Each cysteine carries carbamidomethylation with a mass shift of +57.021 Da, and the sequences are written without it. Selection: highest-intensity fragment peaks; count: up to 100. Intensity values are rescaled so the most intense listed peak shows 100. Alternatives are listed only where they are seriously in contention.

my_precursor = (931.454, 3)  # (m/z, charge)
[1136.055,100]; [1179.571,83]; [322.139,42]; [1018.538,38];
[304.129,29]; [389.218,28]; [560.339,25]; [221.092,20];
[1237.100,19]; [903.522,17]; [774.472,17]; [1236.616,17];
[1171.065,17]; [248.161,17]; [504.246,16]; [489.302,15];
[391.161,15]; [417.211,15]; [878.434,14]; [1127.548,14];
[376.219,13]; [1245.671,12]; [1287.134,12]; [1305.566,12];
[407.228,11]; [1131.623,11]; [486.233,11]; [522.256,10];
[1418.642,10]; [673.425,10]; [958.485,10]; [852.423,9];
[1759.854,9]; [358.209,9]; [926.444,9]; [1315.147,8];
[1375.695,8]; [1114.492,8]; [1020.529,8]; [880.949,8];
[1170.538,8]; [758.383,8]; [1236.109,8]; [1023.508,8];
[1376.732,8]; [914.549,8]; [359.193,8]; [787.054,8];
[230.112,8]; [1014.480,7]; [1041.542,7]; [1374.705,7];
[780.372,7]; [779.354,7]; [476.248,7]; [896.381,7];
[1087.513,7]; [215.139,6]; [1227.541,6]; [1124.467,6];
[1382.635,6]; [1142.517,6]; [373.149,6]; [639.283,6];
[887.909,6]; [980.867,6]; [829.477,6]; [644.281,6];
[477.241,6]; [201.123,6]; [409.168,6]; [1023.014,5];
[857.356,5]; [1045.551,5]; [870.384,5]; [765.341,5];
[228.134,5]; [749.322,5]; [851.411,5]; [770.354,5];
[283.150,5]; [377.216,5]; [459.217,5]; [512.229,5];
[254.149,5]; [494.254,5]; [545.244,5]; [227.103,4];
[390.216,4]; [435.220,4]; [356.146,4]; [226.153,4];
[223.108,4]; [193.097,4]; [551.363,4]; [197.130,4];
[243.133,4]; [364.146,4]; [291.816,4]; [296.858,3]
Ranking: unknown
Precursor neutral mass: 2791.340 Da

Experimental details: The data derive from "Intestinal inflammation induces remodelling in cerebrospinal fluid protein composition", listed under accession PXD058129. The analysed material came from Mus musculus. Mice with colitis induced by dextran sodium sulfate were compared with control mice to test how peripheral intestinal inflammation changes cerebrospinal fluid protein composition. Label-free proteomics was run on single-animal CSF samples. Sample conditions: material: cerebrospinal fluid; extract: ENRICH-iST bead enrichment. The peptides come from proteins digested with trypsin. Instrument | Q Exactive.